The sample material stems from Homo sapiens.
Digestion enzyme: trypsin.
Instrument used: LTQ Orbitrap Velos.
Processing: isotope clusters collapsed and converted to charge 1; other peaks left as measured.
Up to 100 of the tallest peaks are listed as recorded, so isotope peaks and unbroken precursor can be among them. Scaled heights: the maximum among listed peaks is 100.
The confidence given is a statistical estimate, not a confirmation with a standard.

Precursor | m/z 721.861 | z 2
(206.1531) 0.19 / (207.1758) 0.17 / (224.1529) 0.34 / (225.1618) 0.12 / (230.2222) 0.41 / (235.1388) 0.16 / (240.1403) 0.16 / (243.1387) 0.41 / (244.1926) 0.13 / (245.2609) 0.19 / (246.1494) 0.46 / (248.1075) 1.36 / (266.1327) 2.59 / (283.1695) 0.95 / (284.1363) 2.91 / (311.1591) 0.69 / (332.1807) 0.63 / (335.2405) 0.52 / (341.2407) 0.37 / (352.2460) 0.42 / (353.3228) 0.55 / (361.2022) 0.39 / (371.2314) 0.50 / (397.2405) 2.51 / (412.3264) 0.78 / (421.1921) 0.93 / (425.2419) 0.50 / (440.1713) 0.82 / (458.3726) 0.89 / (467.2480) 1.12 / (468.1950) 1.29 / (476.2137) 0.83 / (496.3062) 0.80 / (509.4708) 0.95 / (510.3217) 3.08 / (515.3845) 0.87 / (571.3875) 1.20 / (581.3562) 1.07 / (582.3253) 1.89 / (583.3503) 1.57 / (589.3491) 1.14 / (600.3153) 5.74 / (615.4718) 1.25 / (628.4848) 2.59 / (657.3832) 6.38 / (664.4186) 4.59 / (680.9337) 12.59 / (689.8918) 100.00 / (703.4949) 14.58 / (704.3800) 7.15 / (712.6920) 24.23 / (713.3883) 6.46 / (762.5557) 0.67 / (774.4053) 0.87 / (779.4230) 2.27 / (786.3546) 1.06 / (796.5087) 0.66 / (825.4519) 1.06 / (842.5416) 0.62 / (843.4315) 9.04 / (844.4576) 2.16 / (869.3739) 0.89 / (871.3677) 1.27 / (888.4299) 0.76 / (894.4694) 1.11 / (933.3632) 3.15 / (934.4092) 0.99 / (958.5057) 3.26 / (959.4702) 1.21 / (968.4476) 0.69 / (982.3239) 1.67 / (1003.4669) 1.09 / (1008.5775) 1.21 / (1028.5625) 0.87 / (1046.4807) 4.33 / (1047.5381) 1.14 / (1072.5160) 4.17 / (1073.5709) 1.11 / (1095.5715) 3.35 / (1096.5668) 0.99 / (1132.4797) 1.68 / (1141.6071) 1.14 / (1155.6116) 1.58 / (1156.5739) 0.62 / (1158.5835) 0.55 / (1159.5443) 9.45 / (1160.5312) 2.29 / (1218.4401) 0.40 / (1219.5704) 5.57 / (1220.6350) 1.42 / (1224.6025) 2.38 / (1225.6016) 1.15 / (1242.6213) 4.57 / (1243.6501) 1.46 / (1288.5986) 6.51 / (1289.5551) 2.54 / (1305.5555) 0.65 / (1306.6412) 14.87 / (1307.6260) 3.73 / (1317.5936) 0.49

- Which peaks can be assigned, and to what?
    1306.6412 y11
  1159.5443 b10
  843.4315 y7
  1288.5986 b11
  657.3832 y5
  1219.5704 y10
  664.4186 y6-64
  1242.6213 y11-64
  1046.4807 b9
  1072.5160 y9
  1307.6260 y11 iso1
  933.3632 b8
  510.3217 y4
  1289.5551 y11-17
  397.2405 y3
  1224.6025 b11-64
  1160.5312 b10 iso1
  1225.6016 b11-64 iso1
  467.2480 b4-18
  894.4694 y8-64
  786.3546 b7
  825.4519 y7-18
  224.1529 b2

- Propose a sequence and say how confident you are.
  K[Label:13C(6)15N(2)]SFNDDAM[Oxidation]LIEK[Label:13C(6)15N(2)] (99%)

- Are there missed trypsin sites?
  Missed sites: 0.